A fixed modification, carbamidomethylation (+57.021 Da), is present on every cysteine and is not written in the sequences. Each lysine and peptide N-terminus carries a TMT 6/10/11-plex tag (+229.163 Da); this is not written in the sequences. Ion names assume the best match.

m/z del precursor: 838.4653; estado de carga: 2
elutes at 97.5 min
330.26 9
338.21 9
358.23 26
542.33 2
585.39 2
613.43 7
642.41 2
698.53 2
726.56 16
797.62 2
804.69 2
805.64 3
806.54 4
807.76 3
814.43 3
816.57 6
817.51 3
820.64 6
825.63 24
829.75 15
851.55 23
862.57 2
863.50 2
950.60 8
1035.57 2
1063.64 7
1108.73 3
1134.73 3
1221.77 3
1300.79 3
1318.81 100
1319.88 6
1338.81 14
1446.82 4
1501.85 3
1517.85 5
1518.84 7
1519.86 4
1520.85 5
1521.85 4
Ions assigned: 338.21 [y2], 851.55 [y7], 950.60 [y8], 1063.64 [y9], 1134.73 [y10], 1221.77 [y11], 1318.81 [y12], 358.23 [b1], 542.33 [b3], 613.43 [b4], 726.56 [b5], 825.63 [b6], 1108.73 [b9], 1338.81 [b11], 1501.85 [b12], 1300.79 [y12-H2O], 330.26 [a1], 698.53 [a5], 829.75 [precursor-H2O²⁺], 1319.88 [y12+i]
Top candidate: QPSALVPSVTEYR
P(correct): 99%
Modifications: only the fixed ones
Formula: C72[13C]4H123N18[15N]O23
Precursor error: +1.0 ppm
Share of listed intensity explained: 80%
Bond coverage: 9 of 12

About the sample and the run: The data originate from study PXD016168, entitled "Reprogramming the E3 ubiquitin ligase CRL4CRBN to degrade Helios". The sample was sourced from Homo sapiens. The study develops small-molecule molecular glues that reprogram the CRL4-CRBN E3 ligase to degrade the Treg transcription factor Helios. Global proteomics in Jurkat cells treated with DMSO (triplicate) or 1 µM of compound ALV1 or ALV2 for 4 hours assesses degradation selectivity, with all conditions multiplexed in one TMT 11-plex pool analysed as 24 fractions. Experimental condition: run type: fraction series; strain: Jurkat; material: cells; health: T-cell acute lymphoblastic leukemia cell line; time: 4 hours; tmt channels: vehicle (DMSO) x3, ALV1 1 µM, ALV2 1 µM; fraction: 15. Proteins were proteolysed with trypsin. Spectra were recorded on Orbitrap Fusion Lumos using CID fragmentation. Expect fragment mass errors of up to 0.5 m/z.